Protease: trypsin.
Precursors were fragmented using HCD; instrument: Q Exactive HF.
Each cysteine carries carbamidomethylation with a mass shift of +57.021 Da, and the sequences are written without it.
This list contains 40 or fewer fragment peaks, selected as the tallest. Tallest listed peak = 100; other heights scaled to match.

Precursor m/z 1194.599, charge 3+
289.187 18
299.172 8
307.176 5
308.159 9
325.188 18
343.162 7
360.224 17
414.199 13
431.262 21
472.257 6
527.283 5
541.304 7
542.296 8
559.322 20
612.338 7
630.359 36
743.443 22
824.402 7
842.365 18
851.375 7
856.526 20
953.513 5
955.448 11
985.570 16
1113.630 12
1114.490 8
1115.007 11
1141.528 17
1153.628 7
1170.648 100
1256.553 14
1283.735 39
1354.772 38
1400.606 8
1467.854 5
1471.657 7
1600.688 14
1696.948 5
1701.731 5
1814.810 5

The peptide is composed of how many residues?
The peptide has 34 residues.

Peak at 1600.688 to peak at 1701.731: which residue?
Observed 101.043, residue mass 101.048, matched to threonine (T).

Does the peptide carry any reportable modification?
No modification to report.

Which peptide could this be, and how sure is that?
1. NPLFQSHMWDGSAETLADNLAIGQELLAQAAAAK, 99%

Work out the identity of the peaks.
1170.648 y12
1283.735 y13
1354.772 y14
630.359 y7
743.443 y8
431.262 y5
856.526 y9
559.322 y6
289.187 y3
325.188 b3
842.365 b15-H2O^2
360.224 y4
1141.528 b9
985.570 y10
1256.553 b10
1600.688 b14
414.199 int. LADN
1113.630 y11
955.448 b8
308.159 b3-NH3
542.296 y6-NH3
1400.606 b12
299.172 int. NLA
851.375 b15^2
343.162 int. DNL
1153.628 y12-NH3
1471.657 b13
824.402 b7
472.257 b4
1814.810 b16
1467.854 y15
1701.731 b15
307.176 b3-H2O

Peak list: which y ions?
y3, y4, y5, y6, y7, y8, y9, y10, y11, y12, y13, y14 and y15.

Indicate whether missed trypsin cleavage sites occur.
None present.